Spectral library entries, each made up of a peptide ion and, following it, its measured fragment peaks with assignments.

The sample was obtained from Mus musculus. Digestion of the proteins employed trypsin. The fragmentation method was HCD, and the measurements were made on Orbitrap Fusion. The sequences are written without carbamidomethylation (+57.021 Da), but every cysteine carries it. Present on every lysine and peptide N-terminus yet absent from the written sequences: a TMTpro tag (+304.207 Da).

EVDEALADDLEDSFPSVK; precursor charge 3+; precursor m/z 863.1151
100.114 / 5
103.838 / 6
110.302 / 6
120.081 / 10 [immonium F]
137.398 / 8
138.913 / 7
140.395 / 7
141.361 / 7
141.510 / 8
145.201 / 8
159.092 / 11
173.494 / 50
173.503 / 100
185.092 / 16 [PS internal]
185.103 / 8
194.854 / 9
216.196 / 10
305.216 / 15 [tag ion]
343.464 / 10
371.502 / 10
377.335 / 11
424.722 / 19
451.323 / 32 [y1]
476.930 / 11
477.059 / 12
481.264 / 12
516.780 / 11
550.391 / 22 [y2]
616.203 / 12
637.423 / 19 [y3]
648.355 / 12 [b3]
668.427 / 14
685.439 / 11
733.471 / 14
734.476 / 73 [y4]
748.964 / 11
777.398 / 24 [b4]
848.435 / 61 [b5]
881.544 / 17 [y5]
961.515 / 23 [b6]
1029.511 / 11
1147.579 / 14 [b8]
1262.607 / 13 [b9]
1336.984 / 11
Certainty: 0.99